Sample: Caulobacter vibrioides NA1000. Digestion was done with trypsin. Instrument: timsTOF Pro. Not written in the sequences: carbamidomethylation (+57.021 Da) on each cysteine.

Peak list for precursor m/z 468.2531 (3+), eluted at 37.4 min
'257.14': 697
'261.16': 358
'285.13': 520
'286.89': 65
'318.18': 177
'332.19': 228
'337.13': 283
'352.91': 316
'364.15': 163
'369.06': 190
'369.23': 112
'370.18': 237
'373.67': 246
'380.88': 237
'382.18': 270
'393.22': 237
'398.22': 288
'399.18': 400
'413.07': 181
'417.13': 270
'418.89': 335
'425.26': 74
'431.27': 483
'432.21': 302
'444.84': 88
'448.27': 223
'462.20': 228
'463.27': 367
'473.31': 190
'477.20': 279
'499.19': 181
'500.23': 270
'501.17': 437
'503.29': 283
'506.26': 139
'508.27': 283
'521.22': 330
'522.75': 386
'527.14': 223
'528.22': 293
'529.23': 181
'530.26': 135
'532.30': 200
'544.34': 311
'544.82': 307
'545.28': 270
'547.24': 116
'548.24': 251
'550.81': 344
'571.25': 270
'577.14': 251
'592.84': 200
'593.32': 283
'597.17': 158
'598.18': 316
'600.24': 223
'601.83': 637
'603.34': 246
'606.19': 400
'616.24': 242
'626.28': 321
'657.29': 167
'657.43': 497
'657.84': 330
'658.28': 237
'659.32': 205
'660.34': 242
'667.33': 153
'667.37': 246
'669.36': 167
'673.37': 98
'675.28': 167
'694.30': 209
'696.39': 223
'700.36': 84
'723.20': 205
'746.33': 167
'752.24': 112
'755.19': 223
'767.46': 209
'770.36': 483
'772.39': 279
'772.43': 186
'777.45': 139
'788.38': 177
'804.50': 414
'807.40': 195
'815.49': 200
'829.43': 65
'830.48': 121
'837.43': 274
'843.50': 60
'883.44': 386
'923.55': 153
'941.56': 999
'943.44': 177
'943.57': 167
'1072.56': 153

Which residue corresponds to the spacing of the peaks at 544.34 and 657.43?
The two peaks differ by 113.09; this matches leucine or isoleucine (L/I), residue mass 113.08.

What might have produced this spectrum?
AENFHFLLVANK
Probability: 0.99

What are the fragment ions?
y2	261.16
y3	332.19
b6^2	373.67
internal-HFL	398.22
internal-NFH	399.18
y4	431.27
b4	462.20
internal-FLLV	473.31
internal-ENFH	528.22
y5	544.34
y9^2	544.82
y10-NH3^2	593.32
y10^2	601.83
y6	657.43
y11-NH3^2	657.84
b6	746.33
y7	804.50
y8	941.56

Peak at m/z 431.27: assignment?
The peak at m/z 431.27 comes from y4, that is, the last 4 residues (VANK), charge 1+.

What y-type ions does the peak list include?
y2, y3, y4, y5, y6, y7, y8, y9 and y10.

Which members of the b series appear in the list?
b4 and b6.

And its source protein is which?
Type I restriction-modification system restriction subunit (CCNA_00659, A0A0H3C5A5), residues 655 to 666.